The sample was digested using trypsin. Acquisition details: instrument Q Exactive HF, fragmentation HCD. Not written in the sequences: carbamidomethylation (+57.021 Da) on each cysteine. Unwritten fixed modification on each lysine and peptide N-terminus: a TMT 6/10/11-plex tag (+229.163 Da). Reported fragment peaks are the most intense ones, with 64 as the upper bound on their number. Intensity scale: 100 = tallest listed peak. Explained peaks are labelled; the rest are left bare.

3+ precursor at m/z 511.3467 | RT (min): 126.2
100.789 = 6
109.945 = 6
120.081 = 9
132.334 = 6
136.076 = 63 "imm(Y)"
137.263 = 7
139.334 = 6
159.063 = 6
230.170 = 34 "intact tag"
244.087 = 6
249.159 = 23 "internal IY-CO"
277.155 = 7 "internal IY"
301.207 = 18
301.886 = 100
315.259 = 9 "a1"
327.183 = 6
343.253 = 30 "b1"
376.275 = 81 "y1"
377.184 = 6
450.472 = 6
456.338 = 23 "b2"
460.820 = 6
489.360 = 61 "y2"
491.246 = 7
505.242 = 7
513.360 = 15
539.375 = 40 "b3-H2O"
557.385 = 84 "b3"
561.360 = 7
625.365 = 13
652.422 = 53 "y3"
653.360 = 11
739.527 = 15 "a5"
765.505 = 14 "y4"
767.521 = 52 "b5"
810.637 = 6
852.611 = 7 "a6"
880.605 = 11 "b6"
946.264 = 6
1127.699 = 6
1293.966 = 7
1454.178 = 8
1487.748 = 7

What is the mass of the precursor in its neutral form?
Taking the proton mass 1.00728 off the m/z and then multiplying by 3 gives 1531.018 Da.

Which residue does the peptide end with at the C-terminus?
Lysine [K].

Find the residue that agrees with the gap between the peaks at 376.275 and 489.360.
Taking the difference yields 113.085, in agreement with leucine or isoleucine (L/I), residue mass 113.084.

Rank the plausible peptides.
LITPIIYIK - secure